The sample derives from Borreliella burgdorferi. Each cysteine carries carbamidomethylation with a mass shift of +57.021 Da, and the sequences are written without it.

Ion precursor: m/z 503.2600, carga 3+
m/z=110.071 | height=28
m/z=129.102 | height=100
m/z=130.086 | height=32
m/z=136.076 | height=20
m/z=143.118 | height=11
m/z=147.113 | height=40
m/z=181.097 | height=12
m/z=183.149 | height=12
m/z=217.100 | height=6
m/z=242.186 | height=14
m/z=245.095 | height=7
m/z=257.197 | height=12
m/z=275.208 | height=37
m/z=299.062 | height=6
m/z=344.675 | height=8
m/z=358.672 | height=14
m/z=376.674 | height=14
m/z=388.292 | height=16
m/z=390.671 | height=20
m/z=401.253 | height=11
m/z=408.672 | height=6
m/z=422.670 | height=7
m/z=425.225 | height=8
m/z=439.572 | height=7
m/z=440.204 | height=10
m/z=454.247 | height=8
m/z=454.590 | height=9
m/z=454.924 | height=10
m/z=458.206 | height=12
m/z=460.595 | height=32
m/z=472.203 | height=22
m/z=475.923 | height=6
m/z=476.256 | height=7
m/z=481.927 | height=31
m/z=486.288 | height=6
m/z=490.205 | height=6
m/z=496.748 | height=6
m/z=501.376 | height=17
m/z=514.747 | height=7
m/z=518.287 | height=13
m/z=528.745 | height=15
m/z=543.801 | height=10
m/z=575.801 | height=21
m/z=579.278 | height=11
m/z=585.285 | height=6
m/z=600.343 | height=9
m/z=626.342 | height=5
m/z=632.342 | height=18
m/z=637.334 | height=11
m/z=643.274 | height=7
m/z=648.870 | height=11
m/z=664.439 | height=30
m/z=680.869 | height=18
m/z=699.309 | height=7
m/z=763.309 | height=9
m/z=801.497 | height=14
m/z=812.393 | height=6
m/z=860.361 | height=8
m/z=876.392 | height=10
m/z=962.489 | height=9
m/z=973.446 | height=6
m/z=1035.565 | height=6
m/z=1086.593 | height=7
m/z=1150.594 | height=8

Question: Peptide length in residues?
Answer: 12 residues.

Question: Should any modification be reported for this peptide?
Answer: Yes, it is modified: oxidation on M1 and oxidation on M6.

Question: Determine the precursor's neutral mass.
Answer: The calculation (m/z − 1.00728) × 3 returns 1506.758 Da.

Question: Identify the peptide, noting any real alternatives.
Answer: M[+15.9949]PIDSM[+15.9949]HYILKK
Match confidence: secure

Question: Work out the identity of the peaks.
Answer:
  129.102 y(1)-H2O
  147.113 y(1)
  275.208 y(2)
  130.086 y(1)-NH3
  481.927 precursor-CH4SO(3+)
  664.439 y(5)
  110.071 Imm-H
  575.801 y(9)(2+)
  136.076 Imm-Y
  680.869 y(11)(2+)
  632.342 y(10)(2+)
  501.376 y(4)
  388.292 y(3)
  801.497 y(6)
  518.287 y(8)(2+)
  257.197 y(2)-H2O
  181.097 b(2)-CH4SO
  648.870 y(11)-CH4SO(2+)
  401.253 y(6)(2+)
  543.801 y(9)-CH4SO(2+)
  454.924 y(11)(3+)+2i
  454.590 y(11)(3+)+i
  600.343 y(10)-CH4SO(2+)
  454.247 y(11)(3+)
  1150.594 y(9)
  1086.593 y(9)-CH4SO
  245.095 b(2)
  643.274 b(6)-CH4SO
  422.670 b(7)(2+)
  217.100 a(2)
  486.288 y(8)-CH4SO(2+)
  1035.565 y(8)